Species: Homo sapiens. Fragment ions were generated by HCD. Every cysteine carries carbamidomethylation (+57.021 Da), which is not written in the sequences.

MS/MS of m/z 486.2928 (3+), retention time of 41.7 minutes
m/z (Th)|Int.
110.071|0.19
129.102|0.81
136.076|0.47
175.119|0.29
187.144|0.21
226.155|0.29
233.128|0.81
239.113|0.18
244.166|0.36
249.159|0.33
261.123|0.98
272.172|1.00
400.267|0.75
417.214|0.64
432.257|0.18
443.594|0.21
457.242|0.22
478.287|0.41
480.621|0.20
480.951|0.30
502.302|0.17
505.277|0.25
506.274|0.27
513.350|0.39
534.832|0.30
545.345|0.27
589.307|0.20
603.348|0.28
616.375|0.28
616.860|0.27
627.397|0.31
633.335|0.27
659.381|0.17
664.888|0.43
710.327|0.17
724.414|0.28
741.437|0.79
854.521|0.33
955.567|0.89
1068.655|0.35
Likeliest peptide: KPYITINNLKPR
Conf.: high, 99%
Formula: C67H113N19O17 | Explained intensity: 66% | Protein match: Pregnancy-specific beta-1-glycoprotein 8 (PSG8, Q9UQ74) | Location: 241-252 | Species: Homo sapiens | Observed mass: 1455.857 Da | Order not fixed by the main ion series: none
Marked peaks: {"imm Y": 136.076, "y1": 175.119, "b2": 226.155, "internal-PY-28": 233.128, "internal-PY": 261.123, "y2": 272.172, "y3": 400.267, "y11^3": 443.594, "y8^2": 478.287, "precursor-17^3": 480.621, "precursor-17^3 M+1": 480.951, "b4": 502.302, "y4": 513.350, "y9^2": 534.832, "b5": 603.348, "y5": 627.397, "y11^2": 664.888, "y6-17": 724.414, "y6": 741.437, "y7": 854.521, "y8": 955.567, "y9": 1068.655}